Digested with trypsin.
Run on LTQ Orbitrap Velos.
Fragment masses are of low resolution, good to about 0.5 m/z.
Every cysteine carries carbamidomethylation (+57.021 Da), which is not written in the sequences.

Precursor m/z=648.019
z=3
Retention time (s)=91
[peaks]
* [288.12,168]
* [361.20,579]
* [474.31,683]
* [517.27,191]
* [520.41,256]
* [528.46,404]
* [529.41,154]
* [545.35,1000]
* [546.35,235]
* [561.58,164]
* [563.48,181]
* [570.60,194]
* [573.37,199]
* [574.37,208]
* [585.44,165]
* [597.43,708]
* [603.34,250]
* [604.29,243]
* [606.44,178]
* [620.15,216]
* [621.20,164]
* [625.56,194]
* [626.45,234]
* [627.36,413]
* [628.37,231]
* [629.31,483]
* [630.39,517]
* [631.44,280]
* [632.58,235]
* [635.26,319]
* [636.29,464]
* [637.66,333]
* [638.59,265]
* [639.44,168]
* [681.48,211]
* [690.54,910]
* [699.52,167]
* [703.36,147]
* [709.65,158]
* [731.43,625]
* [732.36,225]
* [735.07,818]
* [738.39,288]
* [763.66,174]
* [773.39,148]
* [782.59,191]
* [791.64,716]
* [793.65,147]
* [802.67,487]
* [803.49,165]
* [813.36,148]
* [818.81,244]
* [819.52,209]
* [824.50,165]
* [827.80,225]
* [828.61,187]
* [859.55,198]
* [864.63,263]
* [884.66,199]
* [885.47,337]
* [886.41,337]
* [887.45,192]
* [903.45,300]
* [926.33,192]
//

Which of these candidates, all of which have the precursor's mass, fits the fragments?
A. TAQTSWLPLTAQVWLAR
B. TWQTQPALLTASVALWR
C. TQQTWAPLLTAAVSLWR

B (TWQTQPALLTASVALWR). b and y ion matches: 3 for A, 12 for B and 8 for C.

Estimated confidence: 99%
Assignments:
| m/z | ion |
|---|---|
| 545.35 | y4 |
| 690.54 | b13-18^2 |
| 735.07 | b14^2 |
| 791.64 | b15^2 |
| 597.43 | b11-18^2 |
| 474.31 | y3 |
| 731.43 | y6 |
| 361.20 | y2 |
| 802.67 | y7 |
| 903.45 | y8 |
| 520.41 | b9^2 |
| 546.35 | y4 iso1 |
| 732.36 | y6 iso1 |
| 884.66 | b16^2 |
| 517.27 | b4 |
| 606.44 | b11^2 |
| 288.12 | b2 |
| 699.52 | b13^2 |
| 803.49 | y7 iso1 |
| 813.36 | b7 |